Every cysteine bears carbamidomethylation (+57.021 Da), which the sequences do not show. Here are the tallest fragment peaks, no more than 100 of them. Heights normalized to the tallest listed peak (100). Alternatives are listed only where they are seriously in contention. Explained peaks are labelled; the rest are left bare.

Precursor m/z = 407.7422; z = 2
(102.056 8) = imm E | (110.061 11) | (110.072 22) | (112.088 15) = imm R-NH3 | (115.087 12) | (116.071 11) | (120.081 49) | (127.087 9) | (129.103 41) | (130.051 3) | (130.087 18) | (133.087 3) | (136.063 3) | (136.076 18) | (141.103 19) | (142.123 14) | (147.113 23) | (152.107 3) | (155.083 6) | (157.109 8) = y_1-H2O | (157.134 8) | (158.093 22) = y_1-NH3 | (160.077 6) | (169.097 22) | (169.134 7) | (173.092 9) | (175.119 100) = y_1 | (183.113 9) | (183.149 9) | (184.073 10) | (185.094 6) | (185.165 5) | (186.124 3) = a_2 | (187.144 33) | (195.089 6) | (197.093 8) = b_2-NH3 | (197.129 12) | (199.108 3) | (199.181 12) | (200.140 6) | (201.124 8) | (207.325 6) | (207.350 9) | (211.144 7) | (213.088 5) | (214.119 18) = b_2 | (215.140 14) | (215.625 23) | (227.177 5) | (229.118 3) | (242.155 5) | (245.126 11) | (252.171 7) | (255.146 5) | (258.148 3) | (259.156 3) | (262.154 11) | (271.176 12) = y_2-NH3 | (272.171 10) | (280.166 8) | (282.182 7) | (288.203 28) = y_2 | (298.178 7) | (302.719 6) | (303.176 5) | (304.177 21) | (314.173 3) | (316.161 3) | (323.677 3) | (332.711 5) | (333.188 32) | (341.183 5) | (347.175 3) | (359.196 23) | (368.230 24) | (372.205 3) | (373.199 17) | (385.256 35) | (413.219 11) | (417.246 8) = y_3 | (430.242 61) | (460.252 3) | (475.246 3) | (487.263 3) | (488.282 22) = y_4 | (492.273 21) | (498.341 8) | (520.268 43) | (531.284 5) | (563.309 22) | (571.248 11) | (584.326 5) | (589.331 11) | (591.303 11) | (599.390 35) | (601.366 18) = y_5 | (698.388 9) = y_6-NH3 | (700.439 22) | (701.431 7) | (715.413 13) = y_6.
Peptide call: VNIAELR (prob. 0.99)
Molecular formula: C35H63N11O11 | Error: -1.2 ppm | Share of listed intensity explained: 22% | Bond coverage: 6 of 6 | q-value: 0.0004 | Protein match: Actin binding protein (NCU10073, Q7S016) | Position in protein: 235-241 | Order taken from the database: none

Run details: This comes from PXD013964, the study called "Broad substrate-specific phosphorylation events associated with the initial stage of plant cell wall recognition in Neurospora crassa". Taxonomy: Neurospora crassa. Recorded for this sample: strain: FGSC 2489; genotype: wild type; medium: Vogel's salts, pre-grown on 2% sucrose; treatment: glucomannodextrins; dose: 2 mM; time: 2 minute; extract: IMAC phosphopeptide enrichment. Proteins were proteolysed with trypsin. Acquisition was done on Q Exactive.